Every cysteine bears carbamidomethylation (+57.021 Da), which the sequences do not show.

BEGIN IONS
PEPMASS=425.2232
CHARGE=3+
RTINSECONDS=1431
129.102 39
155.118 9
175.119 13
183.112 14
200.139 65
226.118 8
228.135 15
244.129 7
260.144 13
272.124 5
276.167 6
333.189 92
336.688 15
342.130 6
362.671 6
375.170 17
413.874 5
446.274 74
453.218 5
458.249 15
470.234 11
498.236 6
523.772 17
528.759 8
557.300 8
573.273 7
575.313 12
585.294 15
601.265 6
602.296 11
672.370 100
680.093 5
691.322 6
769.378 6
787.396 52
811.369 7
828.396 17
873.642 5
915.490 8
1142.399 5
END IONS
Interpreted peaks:
  175.119 y1
  276.167 y2
  333.189 y3
  446.274 y4
  575.313 y5
  672.370 y6
  336.688 y6++
  787.396 y7
  915.490 y8
  458.249 y8++
  523.772 y9++
  228.135 b2
  602.296 b5
  828.396 b7
  557.300 y5-H2O
  769.378 y7-H2O
  811.369 b7-NH3
  200.139 a2
  244.129 int KD
  260.144 int MK
  342.130 int DPQ(deam)
  375.170 int MKD
Call: NLMKDPQ(deam)IGTR (0.99)
PTMs: deamidation on Q7 | Formula: C53H92N16O18S | Intensity explained: 78% | Backbone bonds with an ion: 9 of 10 | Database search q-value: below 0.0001 | Organism: Ferrimicrobium acidiphilum | Neutral mass: 1272.648 Da | Order not shown by the fragments: N1-L2

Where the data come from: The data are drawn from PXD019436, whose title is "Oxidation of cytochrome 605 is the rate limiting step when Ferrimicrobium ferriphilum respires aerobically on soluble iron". The sample originates from Ferrimicrobium acidiphilum DSM 19497. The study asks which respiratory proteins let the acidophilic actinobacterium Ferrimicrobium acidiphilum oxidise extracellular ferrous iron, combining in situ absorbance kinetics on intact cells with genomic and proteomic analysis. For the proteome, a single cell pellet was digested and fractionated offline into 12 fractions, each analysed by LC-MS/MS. The sample: strain: DSM 19497; material: cells. Proteolysis was carried out with trypsin. Setup: Orbitrap Fusion, HCD.